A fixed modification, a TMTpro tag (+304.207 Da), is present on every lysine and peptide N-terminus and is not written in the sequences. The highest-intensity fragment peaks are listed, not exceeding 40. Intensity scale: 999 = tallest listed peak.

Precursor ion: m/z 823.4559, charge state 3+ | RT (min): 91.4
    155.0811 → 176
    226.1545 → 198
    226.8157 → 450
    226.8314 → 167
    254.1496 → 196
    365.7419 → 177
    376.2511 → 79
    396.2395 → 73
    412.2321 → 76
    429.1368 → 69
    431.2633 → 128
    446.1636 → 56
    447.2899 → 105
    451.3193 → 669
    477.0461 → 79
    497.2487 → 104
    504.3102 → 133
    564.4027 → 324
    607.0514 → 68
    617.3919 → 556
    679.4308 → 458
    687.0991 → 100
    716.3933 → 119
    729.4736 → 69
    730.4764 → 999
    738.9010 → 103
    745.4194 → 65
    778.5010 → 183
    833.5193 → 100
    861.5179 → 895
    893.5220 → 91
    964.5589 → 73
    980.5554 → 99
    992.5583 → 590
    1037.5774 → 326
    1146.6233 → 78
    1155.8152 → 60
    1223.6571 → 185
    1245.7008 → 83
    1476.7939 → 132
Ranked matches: {"AAGLLMMPGVWGSDVDIK": "99%"}
PTMs: only the fixed ones
Formula: C99[13C]14H184N22[15N]4O30S2
Theoretical neutral mass: 2467.3464 Da
Mass error: -0.2 ppm
Matched intensity: 78%
Backbone bonds with an ion: 16 of 17
Protein match: Cis/trans isomerase (cti, Q6MMH8)
Neutral mass: 2467.346 Da
Stretches of unproven order: P8-G9
Fragment assignments: PG internal 155.0811 | PGV internal 254.1496 | b1 376.2511 | WGSD internal 446.1636 | b2 447.2899 | y1 451.3193 | PGVWG internal 497.2487 | b3 504.3102 | y2 564.4027 | b4 617.3919 | y3 679.4308 | b5 730.4764 | y11²⁺ 738.9010 | y4 778.5010 | a6 833.5193 | b6 861.5179 | y5 893.5220 | a7 964.5589 | y6 980.5554 | b7 992.5583 | y7 1037.5774 | b9 1146.6233 | y8 1223.6571 | b10 1245.7008 | y11 1476.7939

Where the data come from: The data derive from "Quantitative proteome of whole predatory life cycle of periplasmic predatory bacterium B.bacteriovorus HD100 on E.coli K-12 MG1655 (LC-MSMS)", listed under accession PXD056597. The analysed material came from Bdellovibrio bacteriovorus HD100. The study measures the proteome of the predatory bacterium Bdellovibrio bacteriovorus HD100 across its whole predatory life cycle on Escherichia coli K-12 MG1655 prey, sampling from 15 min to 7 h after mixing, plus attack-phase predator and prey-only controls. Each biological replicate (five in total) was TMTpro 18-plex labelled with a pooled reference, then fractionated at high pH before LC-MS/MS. Sample details: strain: HD100 and K-12 MG1655; material: cell pellet; genotype: wild type; medium: Ca/HEPES buffer. Protease used: trypsin. Spectra were acquired on Orbitrap Fusion Lumos.